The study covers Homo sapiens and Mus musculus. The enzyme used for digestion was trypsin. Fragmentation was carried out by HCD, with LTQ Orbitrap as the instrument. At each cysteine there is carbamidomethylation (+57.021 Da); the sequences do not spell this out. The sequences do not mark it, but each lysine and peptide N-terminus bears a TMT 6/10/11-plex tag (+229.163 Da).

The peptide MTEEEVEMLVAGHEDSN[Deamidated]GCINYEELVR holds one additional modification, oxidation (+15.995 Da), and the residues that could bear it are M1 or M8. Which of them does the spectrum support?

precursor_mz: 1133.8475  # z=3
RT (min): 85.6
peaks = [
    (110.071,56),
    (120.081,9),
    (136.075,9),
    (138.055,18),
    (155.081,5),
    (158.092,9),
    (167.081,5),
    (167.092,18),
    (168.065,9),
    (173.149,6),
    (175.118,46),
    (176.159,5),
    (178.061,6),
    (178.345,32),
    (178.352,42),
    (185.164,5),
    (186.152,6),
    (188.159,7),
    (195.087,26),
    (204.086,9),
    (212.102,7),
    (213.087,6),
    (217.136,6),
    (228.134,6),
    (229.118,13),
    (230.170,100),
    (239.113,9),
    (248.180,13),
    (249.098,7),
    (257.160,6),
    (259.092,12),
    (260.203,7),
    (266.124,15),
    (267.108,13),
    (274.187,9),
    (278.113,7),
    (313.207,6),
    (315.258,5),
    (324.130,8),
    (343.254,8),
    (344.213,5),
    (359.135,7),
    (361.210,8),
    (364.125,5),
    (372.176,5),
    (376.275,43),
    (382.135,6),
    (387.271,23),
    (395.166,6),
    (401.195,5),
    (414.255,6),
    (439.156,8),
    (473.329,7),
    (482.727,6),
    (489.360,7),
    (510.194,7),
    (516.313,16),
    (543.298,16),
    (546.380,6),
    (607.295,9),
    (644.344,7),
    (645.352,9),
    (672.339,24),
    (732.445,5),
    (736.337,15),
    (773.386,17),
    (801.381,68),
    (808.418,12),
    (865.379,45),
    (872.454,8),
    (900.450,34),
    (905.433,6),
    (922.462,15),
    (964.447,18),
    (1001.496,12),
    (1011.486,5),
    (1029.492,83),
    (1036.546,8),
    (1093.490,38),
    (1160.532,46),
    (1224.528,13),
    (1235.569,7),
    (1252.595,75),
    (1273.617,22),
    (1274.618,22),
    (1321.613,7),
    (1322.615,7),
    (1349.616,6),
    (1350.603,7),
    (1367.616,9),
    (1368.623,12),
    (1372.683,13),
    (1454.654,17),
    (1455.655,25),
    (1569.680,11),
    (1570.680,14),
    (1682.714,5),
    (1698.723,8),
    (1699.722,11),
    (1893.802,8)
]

The modification is assigned to M1: M[Oxidation]TEEEVEMLVAGHEDSN[Deamidated]GCINYEELVR. On the basis of b4 at 736.337, b5 at 865.379 and b7 at 1093.490, the site that fits is M1, not M8.

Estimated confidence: 99%
Annotated peaks: H immonium (110.071); Y immonium (136.075); y1-NH3 (158.092); y1 (175.118); int VAG (228.134); intact tag (230.170); y2-NH3 (257.160); int AGH (266.124); y2 (274.187); int GHE (324.130); int HED-H2O (364.125); int EEL (372.176); int HED (382.135); y3 (387.271); int AGHE (395.166); b2-CH4SO (414.255); int GHED (439.156); y4 (516.313); b3-CH4SO (543.298); b3 (607.295); y5 (645.352); b4-CH4SO (672.339); b4 (736.337); b5-CH4SO (801.381); y6 (808.418); b5 (865.379); b6-CH4SO (900.450); y7-NH3 (905.433); y7 (922.462); b6 (964.447); b7-CH4SO (1029.492); b7 (1093.490); b8-CH4SO (1160.532); b8 (1224.528); y10-NH3 (1235.569); y10 (1252.595); b9-CH4SO (1273.617); b9-CH4SO+i (1274.618); y11-H2O (1349.616); y11-NH3 (1350.603); y11 (1367.616); y11+i (1368.623); b10-CH4SO (1372.683); y12 (1454.654); y12+i (1455.655); y13 (1569.680); y13+i (1570.680); y14 (1698.723); y14+i (1699.722)